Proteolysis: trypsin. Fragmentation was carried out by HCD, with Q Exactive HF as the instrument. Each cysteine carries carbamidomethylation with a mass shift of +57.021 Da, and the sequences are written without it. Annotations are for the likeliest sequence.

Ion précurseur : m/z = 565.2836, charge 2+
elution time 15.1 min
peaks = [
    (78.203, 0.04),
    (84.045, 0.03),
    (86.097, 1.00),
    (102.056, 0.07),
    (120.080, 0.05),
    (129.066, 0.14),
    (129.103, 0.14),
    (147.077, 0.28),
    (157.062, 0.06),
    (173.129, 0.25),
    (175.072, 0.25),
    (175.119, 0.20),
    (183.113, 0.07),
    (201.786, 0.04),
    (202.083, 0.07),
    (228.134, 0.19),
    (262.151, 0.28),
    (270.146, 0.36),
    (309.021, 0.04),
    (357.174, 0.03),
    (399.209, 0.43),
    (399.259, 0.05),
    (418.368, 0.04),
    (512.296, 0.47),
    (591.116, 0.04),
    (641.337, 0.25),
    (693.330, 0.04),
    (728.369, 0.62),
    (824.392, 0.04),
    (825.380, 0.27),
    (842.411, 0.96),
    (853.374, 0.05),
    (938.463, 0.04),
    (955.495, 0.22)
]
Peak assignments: 175.119 [y(1)], 262.151 [y(2)], 399.209 [y(3)], 512.296 [y(4)], 641.337 [y(5)], 728.369 [y(6)], 842.411 [y(7)], 955.495 [y(8)], 175.072 [b(2)], 825.380 [y(7)-NH3], 938.463 [y(8)-NH3], 157.062 [b(2)-H2O], 270.146 [b(3)-H2O], 147.077 [a(2)], 202.083 [int. NS], 228.134 [int. LN], 84.045 [immonium E-H2O], 86.097 [immonium L/I], 102.056 [immonium E]
Best candidate: SSLNSELHSR - 0.99
Modifications: none
Formula: C45H76N16O18
Theoretical neutral mass: 1128.5523 Da
Bonds covered: 8 of 9
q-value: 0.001
Observed mass: 1128.553 Da
Stretches of unproven order: none